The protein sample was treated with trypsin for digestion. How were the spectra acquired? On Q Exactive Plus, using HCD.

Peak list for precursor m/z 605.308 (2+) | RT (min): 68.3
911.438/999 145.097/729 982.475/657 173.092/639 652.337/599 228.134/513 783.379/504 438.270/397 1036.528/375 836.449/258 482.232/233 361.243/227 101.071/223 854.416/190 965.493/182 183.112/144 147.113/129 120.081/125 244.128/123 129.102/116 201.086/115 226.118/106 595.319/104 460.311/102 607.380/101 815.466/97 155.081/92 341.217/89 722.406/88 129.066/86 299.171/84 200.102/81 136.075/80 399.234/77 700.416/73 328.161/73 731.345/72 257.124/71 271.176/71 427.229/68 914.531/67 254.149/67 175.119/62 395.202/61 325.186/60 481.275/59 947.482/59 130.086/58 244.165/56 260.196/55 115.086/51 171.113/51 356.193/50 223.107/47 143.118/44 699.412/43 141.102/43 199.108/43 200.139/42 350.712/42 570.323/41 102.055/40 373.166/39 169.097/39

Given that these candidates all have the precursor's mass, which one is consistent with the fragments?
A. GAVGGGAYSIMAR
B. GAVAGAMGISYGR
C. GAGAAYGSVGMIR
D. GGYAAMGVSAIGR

Choice B (GAVAGAMGISYGR).

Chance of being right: 99%
Assignments:
101.071,a2
129.066,b2
136.075,immonium Y
143.118,AV-CO internal
171.113,AV internal
175.119,y1
200.102,AGA internal
200.139,a3
228.134,b3
271.176,a4
299.171,b4
356.193,b5
395.202,y3
399.234,a6
427.229,b6
482.232,y4
595.319,y5
652.337,y6
783.379,y7
854.416,y8
911.438,y9
982.475,y10